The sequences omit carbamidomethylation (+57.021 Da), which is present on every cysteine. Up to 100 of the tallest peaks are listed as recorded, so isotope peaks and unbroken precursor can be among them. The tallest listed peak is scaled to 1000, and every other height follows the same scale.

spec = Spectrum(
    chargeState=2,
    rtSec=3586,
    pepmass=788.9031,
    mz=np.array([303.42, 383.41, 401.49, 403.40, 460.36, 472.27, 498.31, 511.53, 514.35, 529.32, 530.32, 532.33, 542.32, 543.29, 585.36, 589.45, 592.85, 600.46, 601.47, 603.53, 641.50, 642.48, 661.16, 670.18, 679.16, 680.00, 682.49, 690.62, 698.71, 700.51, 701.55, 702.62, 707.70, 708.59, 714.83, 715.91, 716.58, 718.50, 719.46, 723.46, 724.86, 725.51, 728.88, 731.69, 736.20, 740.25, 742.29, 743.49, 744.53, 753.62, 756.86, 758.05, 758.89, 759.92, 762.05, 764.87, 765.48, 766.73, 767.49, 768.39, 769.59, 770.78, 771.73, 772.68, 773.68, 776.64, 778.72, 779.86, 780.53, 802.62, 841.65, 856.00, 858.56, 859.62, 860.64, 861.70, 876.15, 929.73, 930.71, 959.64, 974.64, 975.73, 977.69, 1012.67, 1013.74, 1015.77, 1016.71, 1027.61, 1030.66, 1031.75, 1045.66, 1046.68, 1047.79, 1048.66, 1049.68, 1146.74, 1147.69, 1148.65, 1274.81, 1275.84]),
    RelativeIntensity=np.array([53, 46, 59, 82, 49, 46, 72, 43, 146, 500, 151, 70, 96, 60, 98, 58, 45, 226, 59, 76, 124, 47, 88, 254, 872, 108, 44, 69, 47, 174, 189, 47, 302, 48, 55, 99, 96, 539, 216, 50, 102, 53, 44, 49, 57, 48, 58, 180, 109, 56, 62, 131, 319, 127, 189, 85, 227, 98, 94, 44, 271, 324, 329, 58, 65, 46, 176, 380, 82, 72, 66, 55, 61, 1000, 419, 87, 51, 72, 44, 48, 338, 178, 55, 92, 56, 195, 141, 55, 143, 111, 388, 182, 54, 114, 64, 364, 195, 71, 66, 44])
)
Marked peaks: y2 at 303.42 | y4 at 529.32 | y5 at 600.46 | y6 at 701.55 | y7 at 802.62 | y8 at 859.62 | y9 at 974.64 | y10 at 1045.66 | y11 at 1146.74 | y13^2 at 679.16 | y14^2 at 707.70 | b5 at 532.33 | b6 at 603.53 | b7 at 718.50 | b10 at 977.69 | b11 at 1048.66 | b13 at 1274.81 | y4-18 at 511.53 | y8-18 at 841.65 | y10-18 at 1027.61 | y13-18^2 at 670.18 | b6-18 at 585.36 | b7-18 at 700.51 | b9-18 at 858.56 | b10-18 at 959.64 | b11-18 at 1030.66 | a4 at 403.40 | b5-18 or y10-18^2 at 514.35 | parent-18^2 at 779.86 | y4 iso1 at 530.32 | y5 iso1 at 601.47 | y6 iso1 at 702.62 | b7 iso1 at 719.46 | y8 iso1 at 860.64 | y9 iso1 at 975.73 | b11-18 iso1 at 1031.75 | y10 iso1 at 1046.68 | b11 iso1 at 1049.68 | y11 iso1 at 1147.69 | b13 iso1 at 1275.84
Top hit: YGPLTADGTTAPERK
Match confidence: high
Runners-up: none in contention
PTMs: none
Formula: C68H109N19O24
Calculated monoisotopic mass: 1575.7893 Da
Precursor mass error: +1.5 ppm
Share of listed intensity explained: 59%
Cleavages seen: 11 of 14
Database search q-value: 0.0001
Protein match: Tenascin-X (TNXB, P22105)
Position in protein: 1236-1250
Species: Homo sapiens
Neutral mass: 1575.792 Da

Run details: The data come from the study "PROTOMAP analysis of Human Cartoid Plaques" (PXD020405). The sample under study is from Homo sapiens. Conditions of this sample: material: carotid atherosclerotic plaque tissue; clinical group: carotid atherosclerosis; method: SDS-PAGE in-gel tryptic digest, label-free LC-MS/MS; fraction: gel band 1. The peptides come from proteins digested with trypsin. Fragmentation used: CID. The fragment scans are low resolution (about ±0.5 m/z).